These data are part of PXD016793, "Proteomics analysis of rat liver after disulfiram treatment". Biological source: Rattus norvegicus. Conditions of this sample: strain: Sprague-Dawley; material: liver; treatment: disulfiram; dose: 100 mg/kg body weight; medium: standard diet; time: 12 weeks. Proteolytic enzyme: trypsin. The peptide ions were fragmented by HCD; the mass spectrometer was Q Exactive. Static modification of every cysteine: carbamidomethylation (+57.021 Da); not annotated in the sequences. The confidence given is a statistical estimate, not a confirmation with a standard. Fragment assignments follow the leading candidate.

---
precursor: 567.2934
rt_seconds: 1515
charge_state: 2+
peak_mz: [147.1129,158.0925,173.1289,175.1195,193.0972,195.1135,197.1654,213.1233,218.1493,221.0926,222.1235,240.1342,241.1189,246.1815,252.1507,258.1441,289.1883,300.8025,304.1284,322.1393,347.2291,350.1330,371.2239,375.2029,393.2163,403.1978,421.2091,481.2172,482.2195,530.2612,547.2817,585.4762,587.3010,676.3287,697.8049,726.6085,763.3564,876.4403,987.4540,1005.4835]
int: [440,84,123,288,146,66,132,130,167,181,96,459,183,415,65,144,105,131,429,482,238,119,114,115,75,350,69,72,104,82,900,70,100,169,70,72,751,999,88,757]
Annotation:
158.09 y1-NH3+
175.12 y1+
240.13 b2-H2O+
241.12 b2-NH3+
258.14 b2+
371.22 b3+
530.26 y5-NH3+
547.28 y5+
587.30 b5+
676.33 y6+
763.36 y7+
876.44 y8+
1005.48 y9+
Assignment: KELSEPSSTR, 99%
PTMs: none | Theoretical neutral mass: 1132.5724 Da | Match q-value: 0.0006 | Protein's organism: Rattus norvegicus | Precursor neutral mass: 1132.572 Da | Residues whose order the peaks leave open: P6-T9